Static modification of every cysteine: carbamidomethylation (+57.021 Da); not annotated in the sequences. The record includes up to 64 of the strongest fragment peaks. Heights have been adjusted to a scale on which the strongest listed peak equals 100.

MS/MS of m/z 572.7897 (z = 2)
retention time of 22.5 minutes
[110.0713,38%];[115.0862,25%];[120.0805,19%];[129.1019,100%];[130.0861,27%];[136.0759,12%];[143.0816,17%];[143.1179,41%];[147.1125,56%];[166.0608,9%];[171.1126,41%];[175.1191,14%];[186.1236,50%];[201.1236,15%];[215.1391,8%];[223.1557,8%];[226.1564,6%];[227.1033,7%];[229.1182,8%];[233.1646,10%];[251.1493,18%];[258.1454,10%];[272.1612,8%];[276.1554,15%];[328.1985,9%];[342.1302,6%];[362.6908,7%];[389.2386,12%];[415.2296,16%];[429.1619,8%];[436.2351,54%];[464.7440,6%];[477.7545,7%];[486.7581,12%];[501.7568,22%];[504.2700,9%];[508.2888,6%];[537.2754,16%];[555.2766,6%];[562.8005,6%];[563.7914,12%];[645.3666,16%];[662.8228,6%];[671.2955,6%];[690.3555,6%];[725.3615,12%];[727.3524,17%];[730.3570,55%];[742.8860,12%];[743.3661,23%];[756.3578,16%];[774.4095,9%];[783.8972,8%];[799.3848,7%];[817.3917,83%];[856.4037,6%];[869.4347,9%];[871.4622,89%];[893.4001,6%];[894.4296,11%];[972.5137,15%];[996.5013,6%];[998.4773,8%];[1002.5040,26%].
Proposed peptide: AAGKSPEDLEK, probability 90%
Monoisotopic mass: 1143.5772 Da
Precursor error: -10.8 ppm
Intensity explained: 46%
Precursor neutral mass: 1143.565 Da
Peptide ends: one end was not made by the enzyme
Labelled peaks: {"a2": 115.09, "y1-H2O": 129.10, "y1-NH3": 130.09, "b2": 143.08, "y1": 147.11, "y2-H2O": 258.15, "y2": 276.16, "b4": 328.20, "int PED": 342.13, "y3": 389.24, "b5": 415.23, "int SPED": 429.16, "y9 2+": 501.76, "y4": 504.27, "y10 2+": 537.28, "parent-H2O 2+": 563.79, "y6": 730.36, "b8": 756.36, "y7-H2O": 799.38, "y7": 817.39, "b9": 869.43, "b10": 998.48, "y9": 1002.50}

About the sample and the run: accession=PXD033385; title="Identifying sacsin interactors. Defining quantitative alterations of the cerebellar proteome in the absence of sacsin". Species listed for the study: Homo sapiens and Mus musculus. Recorded for this sample: strain: C57BL/6; material: cerebellum; genotype: wild type; extract: whole tissue lysate (8 M urea); method: Orbitrap Exploris 480. enzyme=trypsin. These are HCD spectra.